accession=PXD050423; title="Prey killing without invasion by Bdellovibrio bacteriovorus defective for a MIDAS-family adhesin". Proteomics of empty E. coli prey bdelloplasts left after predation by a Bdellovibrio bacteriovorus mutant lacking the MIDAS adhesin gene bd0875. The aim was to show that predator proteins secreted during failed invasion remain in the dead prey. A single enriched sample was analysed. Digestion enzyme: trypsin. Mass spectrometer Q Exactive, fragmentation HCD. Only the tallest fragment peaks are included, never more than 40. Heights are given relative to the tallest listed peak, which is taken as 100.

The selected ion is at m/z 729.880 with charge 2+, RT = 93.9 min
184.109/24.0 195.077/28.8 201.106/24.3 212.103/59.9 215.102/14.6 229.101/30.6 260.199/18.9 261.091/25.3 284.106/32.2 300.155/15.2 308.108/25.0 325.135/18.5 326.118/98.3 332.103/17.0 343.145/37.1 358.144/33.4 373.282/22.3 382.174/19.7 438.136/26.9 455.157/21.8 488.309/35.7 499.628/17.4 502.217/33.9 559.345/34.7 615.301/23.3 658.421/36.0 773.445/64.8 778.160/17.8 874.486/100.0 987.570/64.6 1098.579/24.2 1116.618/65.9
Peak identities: 260.199 -> y2 +LK | 373.282 -> y3 +L | 488.309 -> y4 +D | 559.345 -> y5 +A | 658.421 -> y6 +V | 773.445 -> y7 +D | 874.486 -> y8 +T | 987.570 -> y9 +L | 1116.618 -> y10 +E | 212.103 -> b2 +NP | 343.145 -> b3 +M | 195.077 -> b2-NH3 | 325.135 -> b3-H2O | 326.118 -> b3-NH3 | 455.157 -> b4-NH3 | 184.109 -> a2 | 201.106 -> int(PM-CO) | 215.102 -> int(DV) | 229.101 -> int(PM) | 261.091 -> int(ME) | 300.155 -> int(ADL) | 358.144 -> int(PME)
Match: NPMELTDVADLLK [secure]
Mods: none | Molecular formula: C63H107N15O22S | Matched intensity: 79% | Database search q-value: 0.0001 | Measured neutral mass: 1457.745 Da